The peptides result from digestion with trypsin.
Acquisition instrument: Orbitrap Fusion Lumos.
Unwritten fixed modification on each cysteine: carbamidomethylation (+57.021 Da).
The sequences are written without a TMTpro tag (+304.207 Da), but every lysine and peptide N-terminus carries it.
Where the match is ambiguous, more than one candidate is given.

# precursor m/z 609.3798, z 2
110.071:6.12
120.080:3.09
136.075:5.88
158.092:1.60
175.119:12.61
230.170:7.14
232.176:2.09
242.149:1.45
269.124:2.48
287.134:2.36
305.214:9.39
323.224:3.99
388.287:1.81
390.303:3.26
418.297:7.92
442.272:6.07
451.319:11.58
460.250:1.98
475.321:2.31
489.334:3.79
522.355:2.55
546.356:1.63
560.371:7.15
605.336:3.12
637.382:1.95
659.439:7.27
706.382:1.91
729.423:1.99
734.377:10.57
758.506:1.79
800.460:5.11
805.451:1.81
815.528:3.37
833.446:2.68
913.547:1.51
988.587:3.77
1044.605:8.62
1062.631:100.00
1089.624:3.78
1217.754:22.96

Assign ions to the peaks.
{"175.119": "y1", "460.250": "y4", "729.423": "y7", "800.460": "y8", "418.297": "b1", "489.334": "b2", "560.371": "b3", "659.439": "b4", "758.506": "b5", "815.528": "b6", "158.092": "y1-NH3", "287.134": "y2-NH3", "390.303": "a1", "1217.754": "precursor", "242.149": "internal-AAV", "305.214": "tag ion"}

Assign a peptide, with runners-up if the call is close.
LAAVVGVER
Confidence in the match: 99%

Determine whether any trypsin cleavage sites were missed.
Missed sites: 0.

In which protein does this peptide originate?
U3 small nucleolar RNA-associated protein 25 homolog (Utp25, Q8BTT6), residues 745 to 753.

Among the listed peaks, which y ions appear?
y1, y4, y7 and y8.

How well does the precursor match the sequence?
The error is -1.1 ppm, given a calculated m/z of 609.3805.